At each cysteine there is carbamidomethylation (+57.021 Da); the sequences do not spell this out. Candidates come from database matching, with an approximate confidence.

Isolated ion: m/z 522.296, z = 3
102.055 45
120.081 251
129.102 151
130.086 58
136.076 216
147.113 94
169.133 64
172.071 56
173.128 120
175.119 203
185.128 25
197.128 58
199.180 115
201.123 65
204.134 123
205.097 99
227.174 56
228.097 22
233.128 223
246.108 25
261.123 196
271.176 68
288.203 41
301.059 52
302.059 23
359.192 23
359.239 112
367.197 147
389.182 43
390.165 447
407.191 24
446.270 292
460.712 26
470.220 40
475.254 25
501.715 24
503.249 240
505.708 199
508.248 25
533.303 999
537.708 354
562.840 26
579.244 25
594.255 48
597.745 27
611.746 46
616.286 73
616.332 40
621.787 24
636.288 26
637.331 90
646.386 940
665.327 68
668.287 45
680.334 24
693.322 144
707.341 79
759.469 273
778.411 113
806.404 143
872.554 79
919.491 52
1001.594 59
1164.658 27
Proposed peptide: FGVPYELIISSALR - 0.99
Modifications: none
Backbone bonds with an ion: 11 of 13
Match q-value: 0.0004
Observed mass: 1563.866 Da
Ion assignments:
102.055 45 imm(E)
120.081 251 imm(F)
129.102 151 ?
130.086 58 ?
136.076 216 imm(Y)
147.113 94 ?
169.133 64 internal VP-CO
172.071 56 ?
173.128 120 internal IS-CO
175.119 203 y1
185.128 25 internal AL
197.128 58 internal VP
199.180 115 internal LI-CO
201.123 65 internal IS
204.134 123 ?
205.097 99 b2
227.174 56 internal LI
228.097 22 internal SSA-H2O
233.128 223 internal PY-CO
246.108 25 internal SSA
261.123 196 internal PY
271.176 68 y2-NH3
288.203 41 y2
301.059 52 ?
302.059 23 ?
359.192 23 internal ISSA
359.239 112 y3
367.197 147 ?
389.182 43 ?
390.165 447 internal PYE
407.191 24 ?
446.270 292 y4
460.712 26 ?
470.220 40 ?
475.254 25 ?
501.715 24 ?
503.249 240 internal PYEL
505.708 199 ?
508.248 25 ?
533.303 999 y5
537.708 354 ?
562.840 26 ?
579.244 25 ?
594.255 48 ?
597.745 27 ?
611.746 46 ?
616.286 73 ?
616.332 40 internal PYELI
621.787 24 ?
636.288 26 ?
637.331 90 ?
646.386 940 y6
665.327 68 a6
668.287 45 ?
680.334 24 ?
693.322 144 b6
707.341 79 ?
759.469 273 y7
778.411 113 a7
806.404 143 b7
872.554 79 y8
919.491 52 b8
1001.594 59 y9
1164.658 27 y10

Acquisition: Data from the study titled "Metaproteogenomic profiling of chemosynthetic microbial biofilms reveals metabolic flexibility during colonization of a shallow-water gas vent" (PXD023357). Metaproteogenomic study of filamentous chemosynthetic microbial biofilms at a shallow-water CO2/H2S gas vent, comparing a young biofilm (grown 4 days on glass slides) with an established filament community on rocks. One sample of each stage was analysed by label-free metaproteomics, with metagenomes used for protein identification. Sample details: organism: microbial mat metagenome (Epsilon- and Gammaproteobacteria); material: filamentous microbial biofilm; setting: shallow-water marine gas vent, about 3 m depth; extract: total protein, Laemmli buffer and urea, in-gel trypsin digest; method: label-free nanoLC-MS/MS, C18, Q Exactive HF, data-dependent acquisition. Digestion enzyme: trypsin.